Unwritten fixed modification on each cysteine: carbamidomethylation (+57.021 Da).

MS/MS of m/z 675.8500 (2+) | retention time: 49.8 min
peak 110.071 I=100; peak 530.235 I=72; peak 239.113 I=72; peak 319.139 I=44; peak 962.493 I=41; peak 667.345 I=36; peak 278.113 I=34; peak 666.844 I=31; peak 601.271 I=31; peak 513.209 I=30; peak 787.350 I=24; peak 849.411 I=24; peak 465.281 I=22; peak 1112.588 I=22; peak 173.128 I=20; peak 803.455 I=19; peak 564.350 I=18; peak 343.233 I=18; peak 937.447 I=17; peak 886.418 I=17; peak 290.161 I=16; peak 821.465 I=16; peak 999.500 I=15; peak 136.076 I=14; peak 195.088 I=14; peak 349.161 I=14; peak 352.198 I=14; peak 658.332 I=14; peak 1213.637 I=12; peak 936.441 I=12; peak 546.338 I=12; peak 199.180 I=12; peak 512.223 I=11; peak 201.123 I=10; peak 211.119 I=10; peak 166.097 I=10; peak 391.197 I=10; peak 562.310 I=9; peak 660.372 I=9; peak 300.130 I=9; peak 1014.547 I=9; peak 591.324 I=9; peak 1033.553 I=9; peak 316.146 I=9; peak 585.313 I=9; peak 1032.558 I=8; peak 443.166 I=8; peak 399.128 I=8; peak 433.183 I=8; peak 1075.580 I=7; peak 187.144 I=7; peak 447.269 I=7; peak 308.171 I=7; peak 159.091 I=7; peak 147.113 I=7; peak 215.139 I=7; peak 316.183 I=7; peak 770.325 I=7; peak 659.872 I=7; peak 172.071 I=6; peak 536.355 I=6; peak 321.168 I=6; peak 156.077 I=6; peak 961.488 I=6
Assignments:
  319.14 y2 +HY
  433.18 y3 +N
  530.24 y4 +P
  601.27 y5 +A
  787.35 y6 +W
  886.42 y7 +V
  999.50 y8 +L
  1112.59 y9 +L
  1213.64 y10 +T
  239.11 b2 +HT
  352.20 b3 +L
  465.28 b4 +L
  564.35 b5 +V
  821.47 b7 +WA
  1032.56 b9 +PN
  585.31 b10++ +H
  512.22 y4-H2O
  513.21 y4-NH3
  770.33 y6-NH3
  447.27 b4-H2O
  546.34 b5-H2O
  803.46 b7-H2O
  1014.55 b9-H2O
  211.12 a2
  536.36 a5
  666.84 precursor-H2O++
  187.14 TL-CO internal
  215.14 TL internal
  349.16 PNH internal
  110.07 immonium H
  136.08 immonium Y
  159.09 immonium W
  667.35 precursor-H2O++ M+1
  1033.55 b9 M+1
Potential peptides:
- HTLLVWAPNHY | high
Mods: none | Elemental formula: C65H91N17O15 | Calculated monoisotopic mass: 1349.6881 Da | Protein match: Solute carrier family 15 member 1 (SLC15A1, P46059) | Neutral mass: 1349.685 Da | Order taken from the database: none

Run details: The sample was prepared from Homo sapiens. The peptide ions were fragmented by HCD.